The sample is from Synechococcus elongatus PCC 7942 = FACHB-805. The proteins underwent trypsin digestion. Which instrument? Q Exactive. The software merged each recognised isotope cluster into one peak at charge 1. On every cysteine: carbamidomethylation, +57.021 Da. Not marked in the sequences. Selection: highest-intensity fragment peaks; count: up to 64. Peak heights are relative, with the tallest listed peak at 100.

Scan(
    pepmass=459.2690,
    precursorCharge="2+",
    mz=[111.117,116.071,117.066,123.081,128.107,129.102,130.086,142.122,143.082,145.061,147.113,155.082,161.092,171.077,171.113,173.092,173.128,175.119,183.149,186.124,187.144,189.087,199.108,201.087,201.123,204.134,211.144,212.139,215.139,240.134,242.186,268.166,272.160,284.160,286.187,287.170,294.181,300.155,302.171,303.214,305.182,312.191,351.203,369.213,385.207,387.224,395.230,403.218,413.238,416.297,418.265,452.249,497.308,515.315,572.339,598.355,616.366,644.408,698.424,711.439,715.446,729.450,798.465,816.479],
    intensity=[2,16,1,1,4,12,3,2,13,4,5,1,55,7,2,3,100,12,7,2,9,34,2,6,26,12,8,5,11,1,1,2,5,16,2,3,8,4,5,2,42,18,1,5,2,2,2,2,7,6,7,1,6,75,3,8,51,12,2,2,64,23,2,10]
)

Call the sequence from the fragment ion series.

The precursor has m/z 459.2690 and charge 2+, which gives a neutral mass of 916.523 Da.

From the C-terminus, the y series, with water plus one proton (19.018) as its origin:
y1 147.113: +128.095 = K
y2 204.134: +57.021 = G
y3 305.182: +101.048 = T
y4 418.265: +113.083 = L/I
y5 515.315: +97.050 = P
y6 616.366: +101.051 = T
y7 729.450: +113.084 = L/I
y8 816.479: +87.029 = S
Delta mass, final y ion to intact peptide (MH+): 101.05 = T

b ions in order from the N-terminus, measured from a proton (1.007):
b2 189.087: +188.080 = a gap that could be G + M, or S + T
b3 302.171: +113.084 = L/I
b4 403.218: +101.047 = T

The peptide TSITPLTGK is the match, with a theoretical mass of 916.523 Da. These steps cannot tell L from I.

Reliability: 99%
Peak identities:
y1 147.113
y2 204.134
y3 305.182
y4 418.265
y5 515.315
y6 616.366
y7 729.450
y8 816.479
b2 189.087
b3 302.171
b4 403.218
y1-H2O 129.102
y1-NH3 130.086
y2-H2O 186.124
y3-H2O 287.170
y4-NH3++ 201.123
y5-H2O 497.308
y6-H2O 598.355
y7-H2O 711.439
y8-H2O 798.465
b2-H2O 171.077
b3-H2O 284.160
b4-H2O 385.207
a2 161.092
int TP-CO 171.113
int PL-CO 183.149
int IT-CO 187.144
int TP 199.108
int PL 211.144
int IT 215.139
int LTG 272.160
int ITP-H2O 294.181
int ITP 312.191
int PLTG 369.213
int TPLT 413.238